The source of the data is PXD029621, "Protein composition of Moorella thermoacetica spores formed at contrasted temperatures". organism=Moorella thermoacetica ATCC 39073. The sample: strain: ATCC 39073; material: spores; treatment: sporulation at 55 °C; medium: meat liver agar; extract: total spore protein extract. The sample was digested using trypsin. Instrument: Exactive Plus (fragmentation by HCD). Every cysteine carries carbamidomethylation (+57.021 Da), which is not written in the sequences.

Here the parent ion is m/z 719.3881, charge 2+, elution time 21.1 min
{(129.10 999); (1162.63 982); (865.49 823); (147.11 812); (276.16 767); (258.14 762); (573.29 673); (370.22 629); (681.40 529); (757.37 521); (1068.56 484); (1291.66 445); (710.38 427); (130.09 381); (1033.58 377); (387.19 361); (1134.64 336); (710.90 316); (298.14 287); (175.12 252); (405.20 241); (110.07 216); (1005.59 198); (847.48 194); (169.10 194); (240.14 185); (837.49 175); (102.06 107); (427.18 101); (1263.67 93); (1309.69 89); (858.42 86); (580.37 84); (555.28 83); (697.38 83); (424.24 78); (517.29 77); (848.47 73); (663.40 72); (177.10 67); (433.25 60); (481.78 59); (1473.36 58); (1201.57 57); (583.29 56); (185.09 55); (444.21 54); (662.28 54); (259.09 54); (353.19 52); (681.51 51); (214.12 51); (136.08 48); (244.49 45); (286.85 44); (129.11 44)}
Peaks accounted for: 147.11 is y1, 276.16 is y2, 405.20 is y3, 573.29 is y5, 757.37 is y7, 858.42 is y8, 1068.56 is y10, 214.12 is b2, 370.22 is b3, 580.37 is b5, 681.40 is b6, 865.49 is b8, 433.25 is b8^2+, 481.78 is b9^2+, 1033.58 is b10, 517.29 is b10^2+, 1162.63 is b11, 1291.66 is b12, 129.10 is y1-H2O, 130.09 is y1-NH3, 258.14 is y2-H2O, 387.19 is y3-H2O, 555.28 is y5-H2O, 353.19 is b3-NH3, 663.40 is b6-H2O, 847.48 is b8-H2O, 848.47 is b8-NH3, 424.24 is b8-H2O^2+, 837.49 is a8, 1005.59 is a10, 1134.64 is a11, 1263.67 is a12, 710.38 is prec-H2O^2+, 169.10 is int PA, 185.09 is int PS, 259.09 is int EE, 298.14 is int PAE, 427.18 is int PAEE, 102.06 is imm. E
Sequence: VNRPLTPSPAEEK
Confidence in the match: 0.99
Modified residues: none
Elemental formula: C62H104N18O21
Precursor mass error: -0.5 ppm
Explained intensity: 88%
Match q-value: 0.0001
Order not fixed by the main ion series: V1-N2, P4-L5, P7-S8